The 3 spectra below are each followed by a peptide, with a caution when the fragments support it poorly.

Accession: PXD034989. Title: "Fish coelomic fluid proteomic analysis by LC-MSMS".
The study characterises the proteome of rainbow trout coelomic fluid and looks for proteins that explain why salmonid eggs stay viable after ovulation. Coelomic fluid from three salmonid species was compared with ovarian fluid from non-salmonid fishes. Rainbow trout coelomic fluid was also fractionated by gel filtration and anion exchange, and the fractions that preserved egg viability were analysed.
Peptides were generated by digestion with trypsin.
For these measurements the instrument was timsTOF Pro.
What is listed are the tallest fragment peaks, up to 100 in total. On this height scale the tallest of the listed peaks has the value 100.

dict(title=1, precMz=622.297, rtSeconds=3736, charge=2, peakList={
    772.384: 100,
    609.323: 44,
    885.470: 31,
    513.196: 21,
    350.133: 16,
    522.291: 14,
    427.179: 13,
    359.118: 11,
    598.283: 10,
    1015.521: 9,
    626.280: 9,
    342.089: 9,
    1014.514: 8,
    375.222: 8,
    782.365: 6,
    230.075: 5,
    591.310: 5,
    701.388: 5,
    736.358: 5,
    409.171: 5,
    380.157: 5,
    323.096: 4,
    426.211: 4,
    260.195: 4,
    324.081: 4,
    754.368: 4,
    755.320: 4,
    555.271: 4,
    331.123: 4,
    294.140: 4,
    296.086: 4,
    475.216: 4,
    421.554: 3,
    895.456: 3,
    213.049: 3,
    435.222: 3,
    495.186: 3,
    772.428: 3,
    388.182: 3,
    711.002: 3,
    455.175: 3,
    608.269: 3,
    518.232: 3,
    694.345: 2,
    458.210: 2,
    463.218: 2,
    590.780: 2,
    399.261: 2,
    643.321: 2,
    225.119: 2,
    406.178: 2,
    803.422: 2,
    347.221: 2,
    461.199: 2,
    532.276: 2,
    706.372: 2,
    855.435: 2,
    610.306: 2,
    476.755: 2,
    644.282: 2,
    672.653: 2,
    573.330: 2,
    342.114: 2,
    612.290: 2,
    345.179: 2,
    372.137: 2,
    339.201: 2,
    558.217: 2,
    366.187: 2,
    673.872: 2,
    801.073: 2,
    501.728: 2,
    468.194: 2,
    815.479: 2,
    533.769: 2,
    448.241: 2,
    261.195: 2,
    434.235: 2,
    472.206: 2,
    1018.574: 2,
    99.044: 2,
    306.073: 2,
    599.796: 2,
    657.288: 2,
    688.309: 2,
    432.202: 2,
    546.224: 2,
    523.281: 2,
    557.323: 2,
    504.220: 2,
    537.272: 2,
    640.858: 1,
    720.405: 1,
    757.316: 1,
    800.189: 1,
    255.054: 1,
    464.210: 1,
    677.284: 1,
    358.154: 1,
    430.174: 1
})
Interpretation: DNEIYSFDIK
Match confidence: 0.99
Elemental formula: C56H82N12O20; Backbone bonds with an ion: 7 of 9
Fragment matches: 213.049 = b2-NH3, 230.075 = b2, 260.195 = y2, 331.123 = a3, 342.089 = b3-NH3, 350.133 = internal SFD, 359.118 = b3, 375.222 = y3, 434.235 = y7-H2O(2+), 455.175 = b4-NH3, 463.218 = internal SFDI, 472.206 = b4, 513.196 = internal YSFD, 522.291 = y4, 591.310 = y5-H2O, 609.323 = y5, 754.368 = y6-H2O, 772.384 = y6, 885.470 = y7, 1014.514 = y8, 1015.521 = y8 13C

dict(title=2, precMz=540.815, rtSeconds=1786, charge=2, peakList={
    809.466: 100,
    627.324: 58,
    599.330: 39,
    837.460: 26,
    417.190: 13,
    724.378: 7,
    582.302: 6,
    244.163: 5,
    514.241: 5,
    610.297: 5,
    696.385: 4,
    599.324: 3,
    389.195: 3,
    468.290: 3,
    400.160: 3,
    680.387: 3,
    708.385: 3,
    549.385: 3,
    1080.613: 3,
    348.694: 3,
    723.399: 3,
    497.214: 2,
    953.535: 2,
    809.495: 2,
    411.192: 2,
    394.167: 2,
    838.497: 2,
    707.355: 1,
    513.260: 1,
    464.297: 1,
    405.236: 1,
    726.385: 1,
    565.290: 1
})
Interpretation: MERPIPIPK
Match confidence: 0.99
Elemental formula: C49H85N13O12S; Backbone bonds with an ion: 5 of 8
Fragment matches: 244.163 = y2, 389.195 = a3, 400.160 = b3-NH3, 417.190 = b3, 464.297 = internal RPIP, 497.214 = b4-NH3, 514.241 = b4, 599.330 = a5, 610.297 = b5-NH3, 627.324 = b5, 696.385 = a6, 707.355 = b6-NH3, 724.378 = b6, 809.466 = a7, 837.460 = b7, 1080.613 = p

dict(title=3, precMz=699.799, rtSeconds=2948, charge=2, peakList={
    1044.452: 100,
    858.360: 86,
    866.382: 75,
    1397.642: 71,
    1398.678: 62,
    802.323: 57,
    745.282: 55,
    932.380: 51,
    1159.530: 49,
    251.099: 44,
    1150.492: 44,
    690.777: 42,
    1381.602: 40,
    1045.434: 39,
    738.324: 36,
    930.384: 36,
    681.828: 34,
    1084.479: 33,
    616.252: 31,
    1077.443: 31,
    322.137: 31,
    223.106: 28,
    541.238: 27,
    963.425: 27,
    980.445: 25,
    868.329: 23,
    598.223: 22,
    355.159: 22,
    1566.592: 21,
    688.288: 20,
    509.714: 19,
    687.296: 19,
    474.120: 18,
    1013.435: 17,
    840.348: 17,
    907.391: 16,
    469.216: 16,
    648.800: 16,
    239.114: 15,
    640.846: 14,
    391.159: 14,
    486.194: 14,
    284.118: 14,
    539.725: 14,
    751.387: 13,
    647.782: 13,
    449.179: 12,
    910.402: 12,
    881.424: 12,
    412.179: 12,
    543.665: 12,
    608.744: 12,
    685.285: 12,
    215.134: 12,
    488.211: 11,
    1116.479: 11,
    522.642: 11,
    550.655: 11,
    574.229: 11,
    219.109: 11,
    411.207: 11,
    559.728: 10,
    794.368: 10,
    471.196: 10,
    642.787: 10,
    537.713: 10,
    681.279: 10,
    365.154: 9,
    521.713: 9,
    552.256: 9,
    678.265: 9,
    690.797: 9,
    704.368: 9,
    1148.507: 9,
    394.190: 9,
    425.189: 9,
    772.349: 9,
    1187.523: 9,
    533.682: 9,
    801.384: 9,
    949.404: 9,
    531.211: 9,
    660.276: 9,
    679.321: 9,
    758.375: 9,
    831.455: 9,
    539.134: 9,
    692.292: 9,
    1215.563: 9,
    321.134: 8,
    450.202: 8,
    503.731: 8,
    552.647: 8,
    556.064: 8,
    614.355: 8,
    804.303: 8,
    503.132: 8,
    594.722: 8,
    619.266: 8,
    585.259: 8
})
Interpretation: SYAFQDAM[Oxidation]YMR
Match confidence: 0.70
Alternative assignments: SYAFQDAMYM[Oxidation]R (confidence 0.15)
Fragment matches (best match): 223.106 = a2, 251.099 = b2, 322.137 = b3, 469.216 = b4, 552.256 = y4-CH4SO, 616.252 = y4, 687.296 = y5, 690.797 = p-H2O(2+), 738.324 = y6-CH4SO, 802.323 = y6, 866.382 = y7-CH4SO, 930.384 = b8, 1077.443 = y8, 1148.507 = y9